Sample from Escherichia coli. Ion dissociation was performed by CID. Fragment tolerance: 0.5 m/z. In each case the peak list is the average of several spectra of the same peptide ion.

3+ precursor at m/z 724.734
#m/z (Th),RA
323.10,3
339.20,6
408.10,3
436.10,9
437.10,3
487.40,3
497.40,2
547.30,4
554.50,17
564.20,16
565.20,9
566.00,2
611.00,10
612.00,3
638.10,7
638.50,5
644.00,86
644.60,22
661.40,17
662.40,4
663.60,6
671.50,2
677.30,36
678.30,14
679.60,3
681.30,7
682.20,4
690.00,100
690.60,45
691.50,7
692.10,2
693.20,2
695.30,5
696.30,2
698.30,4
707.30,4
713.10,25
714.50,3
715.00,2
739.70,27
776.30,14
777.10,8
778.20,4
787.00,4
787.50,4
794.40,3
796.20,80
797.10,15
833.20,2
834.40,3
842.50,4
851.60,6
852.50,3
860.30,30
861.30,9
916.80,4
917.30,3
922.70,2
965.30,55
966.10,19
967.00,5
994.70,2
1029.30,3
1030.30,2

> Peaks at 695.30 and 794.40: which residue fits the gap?
They sit 99.10 apart, and that matches valine (V) (residue mass 99.07).

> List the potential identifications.
1) ENPLQIVGTINANHALLAQR [high]

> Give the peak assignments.
y6 671.50
y10(2+) 554.50
y11(2+) 611.00
y12(2+) 661.40
y13(2+) 690.00
y14(2+) 739.70
y15(2+) 796.20
y16(2+) 860.30
y18(2+) 965.30
y18(3+) 644.00
b6 695.30
b7 794.40
b3-H2O 323.10
b4-H2O 436.10
b5-H2O 564.20
b6-H2O 677.30
b7-H2O 776.30
b4-H2O+i 437.10
b6-H2O+i 678.30
b6+i 696.30

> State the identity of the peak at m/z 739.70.
m/z 739.70 is y14(2+): the last 14 residues (VGTINANHALLAQR), charge 2+.

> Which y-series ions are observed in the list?
y6, y10, y11, y12, y13, y14, y15, y16 and y18.

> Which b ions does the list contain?
b6 and b7.